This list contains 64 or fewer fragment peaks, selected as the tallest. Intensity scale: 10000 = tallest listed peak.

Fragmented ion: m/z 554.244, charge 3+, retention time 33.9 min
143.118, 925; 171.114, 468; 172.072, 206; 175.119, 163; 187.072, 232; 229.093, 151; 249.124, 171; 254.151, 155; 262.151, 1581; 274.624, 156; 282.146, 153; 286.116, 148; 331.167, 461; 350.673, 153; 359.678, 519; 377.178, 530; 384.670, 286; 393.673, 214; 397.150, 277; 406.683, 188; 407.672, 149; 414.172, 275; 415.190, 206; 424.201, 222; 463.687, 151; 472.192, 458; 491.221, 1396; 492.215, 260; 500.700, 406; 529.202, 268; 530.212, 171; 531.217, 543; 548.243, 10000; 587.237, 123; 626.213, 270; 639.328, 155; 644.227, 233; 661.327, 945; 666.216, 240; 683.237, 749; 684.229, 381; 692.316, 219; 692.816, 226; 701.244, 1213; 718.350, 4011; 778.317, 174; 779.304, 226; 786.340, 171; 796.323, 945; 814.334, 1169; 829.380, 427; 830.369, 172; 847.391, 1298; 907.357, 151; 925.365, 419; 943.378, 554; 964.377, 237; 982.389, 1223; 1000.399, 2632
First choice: GGGGGQDN(+0.98)GLEGLGNDSR (very high)
Theoretical neutral mass: 1659.7085 Da | Matched intensity: 89% | Bonds covered: 15 of 17 | From protein: U1 small nuclear ribonucleoprotein 70 kDa (SNRNP70, P08621) | Observed mass: 1659.710 Da
Annotation:
143.118, 925 [internal GL-CO]; 171.114, 468 [internal GL]; 172.072, 206 [b3]; 175.119, 163 [y1]; 187.072, 232 [internal EG]; 229.093, 151 [b4]; 249.124, 171 [?]; 254.151, 155 [?]; 262.151, 1581 [y2]; 274.624, 156 [y5++]; 282.146, 153 [?]; 286.116, 148 [b5]; 331.167, 461 [y6++]; 350.673, 153 [y7-H2O++]; 359.678, 519 [y7++]; 377.178, 530 [y3]; 384.670, 286 [?]; 393.673, 214 [?]; 397.150, 277 [b6-NH3]; 406.683, 188 [?]; 407.672, 149 [?]; 414.172, 275 [b6]; 415.190, 206 [y8-H2O++]; 424.201, 222 [y8++]; 463.687, 151 [?]; 472.192, 458 [?]; 491.221, 1396 [y4]; 492.215, 260 [?]; 500.700, 406 [?]; 529.202, 268 [b7]; 530.212, 171 [?]; 531.217, 543 [y5-NH3]; 548.243, 10000 [y5]; 587.237, 123 [?]; 626.213, 270 [b8-H2O]; 639.328, 155 [?]; 644.227, 233 [b8]; 661.327, 945 [y6]; 666.216, 240 [?]; 683.237, 749 [b9-H2O]; 684.229, 381 [b9-NH3]; 692.316, 219 [?]; 692.816, 226 [?]; 701.244, 1213 [b9]; 718.350, 4011 [y7]; 778.317, 174 [?]; 779.304, 226 [?]; 786.340, 171 [a10]; 796.323, 945 [b10-H2O]; 814.334, 1169 [b10]; 829.380, 427 [y8-H2O]; 830.369, 172 [y8-NH3]; 847.391, 1298 [y8]; 907.357, 151 [?]; 925.365, 419 [b11-H2O]; 943.378, 554 [b11]; 964.377, 237 [?]; 982.389, 1223 [b12-H2O]; 1000.399, 2632 [b12]

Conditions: Organism of origin: Homo sapiens. Enzyme used for proteolysis: trypsin. Frag. method: HCD.